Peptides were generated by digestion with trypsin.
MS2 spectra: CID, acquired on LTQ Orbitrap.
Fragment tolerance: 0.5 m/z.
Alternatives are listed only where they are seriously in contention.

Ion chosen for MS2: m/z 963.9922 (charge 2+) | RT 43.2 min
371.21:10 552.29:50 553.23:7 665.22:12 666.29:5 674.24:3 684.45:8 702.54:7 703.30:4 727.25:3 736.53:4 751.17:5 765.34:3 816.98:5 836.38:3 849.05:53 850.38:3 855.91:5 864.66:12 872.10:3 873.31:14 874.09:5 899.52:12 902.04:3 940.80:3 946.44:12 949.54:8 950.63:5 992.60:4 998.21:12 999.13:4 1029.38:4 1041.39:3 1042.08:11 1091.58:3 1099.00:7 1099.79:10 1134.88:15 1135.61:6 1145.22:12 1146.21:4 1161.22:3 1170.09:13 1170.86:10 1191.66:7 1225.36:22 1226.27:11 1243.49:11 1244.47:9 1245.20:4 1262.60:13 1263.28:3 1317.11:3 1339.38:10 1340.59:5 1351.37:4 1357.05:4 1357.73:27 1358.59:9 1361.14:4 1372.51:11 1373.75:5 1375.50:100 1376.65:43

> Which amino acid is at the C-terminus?
Y (tyrosine).

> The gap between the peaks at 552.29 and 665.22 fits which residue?
Peak-to-peak difference 112.93; matches leucine or isoleucine (L/I), residue mass 113.08.

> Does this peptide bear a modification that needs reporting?
Yes. Mods: carbamidomethylation on C15.

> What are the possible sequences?
ETPVKFPGTAYALPC(cam)IY (99%)

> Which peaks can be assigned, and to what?
mz,ion
1375.50,b13
849.05,y15^2+
552.29,y4
1376.65,b13 isotope
1357.73,b13-18
1225.36,y11
873.31,b16^2+
1262.60,b12
899.52,y7 or y16^2+
665.22,y5
1372.51,y12
1226.27,y11 isotope
684.45,b6-18
1191.66,b11
553.23,y4 isotope
666.29,y5 isotope
674.24,a6

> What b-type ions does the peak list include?
b11, b12, b13 and b16.

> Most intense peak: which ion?
The m/z 1375.50 peak is b13, meaning the first 13 residues (ETPVKFPGTAYAL), charge 1+.

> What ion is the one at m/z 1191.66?
The signal at m/z 1191.66 is annotated b11: the first 11 residues (ETPVKFPGTAY), charge 1+.

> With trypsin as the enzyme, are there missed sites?
The peptide has 1, after K5.